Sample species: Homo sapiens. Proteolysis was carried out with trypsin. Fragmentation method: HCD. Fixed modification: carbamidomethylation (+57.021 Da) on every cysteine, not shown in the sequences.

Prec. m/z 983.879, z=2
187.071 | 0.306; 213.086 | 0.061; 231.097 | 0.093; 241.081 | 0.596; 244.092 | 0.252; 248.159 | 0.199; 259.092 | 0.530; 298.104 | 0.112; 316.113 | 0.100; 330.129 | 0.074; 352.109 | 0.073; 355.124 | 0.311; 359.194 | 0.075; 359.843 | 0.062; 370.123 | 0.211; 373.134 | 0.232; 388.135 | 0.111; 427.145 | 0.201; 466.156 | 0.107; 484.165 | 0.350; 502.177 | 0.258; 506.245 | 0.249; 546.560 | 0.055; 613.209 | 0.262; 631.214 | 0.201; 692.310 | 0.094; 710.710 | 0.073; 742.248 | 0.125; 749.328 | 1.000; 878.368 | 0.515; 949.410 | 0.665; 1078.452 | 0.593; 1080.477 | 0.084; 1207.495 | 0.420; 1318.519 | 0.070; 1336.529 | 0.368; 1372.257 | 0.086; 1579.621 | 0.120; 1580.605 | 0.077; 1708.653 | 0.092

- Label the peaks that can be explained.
  y2 +TK 248.159
y4 +EE 506.245
y6 +GE 692.310
y7 +G 749.328
y8 +E 878.368
y9 +A 949.410
y10 +E 1078.452
y11 +E 1207.495
y12 +E 1336.529
y15 +GGE 1579.621
y16 +E 1708.653
b2 +EE 259.092
b3 +E 388.135
b5 +GG 502.177
b6 +E 631.214
y3-H2O 359.194
y12-H2O 1318.519
b2-H2O 241.081
b3-H2O 370.123
b4-H2O 427.145
b5-H2O 484.165
b6-H2O 613.209
b7-H2O 742.248
a2 231.097
internal EG 187.071
internal EGG 244.092
internal EEG-H2O 298.104
internal EEG 316.113
internal EEA 330.129
internal EEGG 373.134

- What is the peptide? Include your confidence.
  * EEEGGEEEEAEGGEEETK - 99%

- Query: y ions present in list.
  y2, y4, y6, y7, y8, y9, y10, y11, y12, y15 and y16.

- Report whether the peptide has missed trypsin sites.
  No missed cleavages.

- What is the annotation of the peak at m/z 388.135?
  For m/z 388.135, the assignment is b3: the first 3 residues (EEE), charge 1+.

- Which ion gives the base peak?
  The ion observed at m/z 749.328 is y7. It represents the last 7 residues (GGEEETK), charge 1+.